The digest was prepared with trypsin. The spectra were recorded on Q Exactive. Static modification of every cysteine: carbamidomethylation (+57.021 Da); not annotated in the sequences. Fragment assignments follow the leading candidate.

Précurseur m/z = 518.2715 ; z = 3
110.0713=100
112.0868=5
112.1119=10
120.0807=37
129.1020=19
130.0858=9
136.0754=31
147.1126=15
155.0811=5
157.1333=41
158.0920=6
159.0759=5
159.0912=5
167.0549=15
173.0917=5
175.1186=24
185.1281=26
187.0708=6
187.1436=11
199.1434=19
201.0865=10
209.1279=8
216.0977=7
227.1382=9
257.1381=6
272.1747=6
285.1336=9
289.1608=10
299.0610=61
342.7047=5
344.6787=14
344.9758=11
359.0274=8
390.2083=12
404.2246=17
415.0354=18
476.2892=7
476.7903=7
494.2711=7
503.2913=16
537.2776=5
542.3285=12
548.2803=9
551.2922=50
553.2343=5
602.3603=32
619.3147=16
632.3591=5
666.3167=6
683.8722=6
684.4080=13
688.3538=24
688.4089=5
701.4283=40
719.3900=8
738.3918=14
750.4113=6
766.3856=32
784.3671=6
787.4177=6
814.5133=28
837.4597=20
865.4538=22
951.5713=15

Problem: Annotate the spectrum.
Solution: imm H (110.0713); imm R-NH3 (112.0868); imm F (120.0807); imm Y (136.0754); y1-NH3 (158.0920); y1 (175.1186); y5^2 (344.6787); y3 (404.2246); b4 (548.2803); y4 (551.2922); b5 (619.3147); y5 (688.3538); a6 (738.3918); b6 (766.3856); y6 (787.4177); a7 (837.4597); b7 (865.4538)

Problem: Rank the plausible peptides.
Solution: IRDYAFVHFTQR
Confidence in the match: 99%
Probably co-isolated: LAEASQHLVVLTGGR [z=3] - b2 (185.1281); y3 (289.1608); y4 (390.2083); y5 (503.2913); y6 (602.3603); y7 (701.4283); y8 (814.5133); y9 (951.5713)